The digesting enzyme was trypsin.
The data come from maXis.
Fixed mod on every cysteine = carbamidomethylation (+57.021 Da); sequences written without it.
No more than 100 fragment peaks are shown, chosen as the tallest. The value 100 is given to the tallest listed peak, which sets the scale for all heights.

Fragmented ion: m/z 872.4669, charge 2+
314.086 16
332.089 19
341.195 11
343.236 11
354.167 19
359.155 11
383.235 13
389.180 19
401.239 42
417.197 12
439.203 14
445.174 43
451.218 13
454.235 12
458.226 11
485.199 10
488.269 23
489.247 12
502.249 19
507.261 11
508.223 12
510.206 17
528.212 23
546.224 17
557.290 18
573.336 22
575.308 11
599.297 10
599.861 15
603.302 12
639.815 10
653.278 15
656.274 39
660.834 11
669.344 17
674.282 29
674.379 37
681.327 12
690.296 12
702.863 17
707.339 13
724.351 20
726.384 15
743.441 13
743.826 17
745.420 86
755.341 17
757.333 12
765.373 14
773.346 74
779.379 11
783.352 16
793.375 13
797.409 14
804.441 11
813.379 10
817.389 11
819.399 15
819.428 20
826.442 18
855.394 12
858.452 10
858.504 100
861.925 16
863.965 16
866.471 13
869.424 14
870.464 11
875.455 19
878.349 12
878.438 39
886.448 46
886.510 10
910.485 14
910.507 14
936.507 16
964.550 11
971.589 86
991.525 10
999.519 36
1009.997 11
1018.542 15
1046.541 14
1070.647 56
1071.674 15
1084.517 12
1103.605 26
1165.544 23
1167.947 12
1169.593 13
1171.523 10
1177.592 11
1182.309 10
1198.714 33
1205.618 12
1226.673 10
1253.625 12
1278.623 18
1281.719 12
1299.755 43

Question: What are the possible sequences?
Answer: (ac)-ECLTQVLIATDVIAR
Confidence: good

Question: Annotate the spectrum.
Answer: {"858.504": "y8", "745.420": "y7", "971.589": "y9", "773.346": "b6", "1070.647": "y10", "1299.755": "y12", "445.174": "b3", "656.274": "b5-H2O", "674.379": "y6", "999.519": "b8", "1198.714": "y11", "674.282": "b5", "528.212": "b4-H2O", "573.336": "y5", "332.089": "b2", "546.224": "b4", "755.341": "b6-H2O", "863.965": "precursor-NH3++", "314.086": "b2-H2O", "599.861": "y11++"}

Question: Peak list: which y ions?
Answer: y5, y6, y7, y8, y9, y10, y11 and y12.

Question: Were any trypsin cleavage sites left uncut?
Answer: It has none.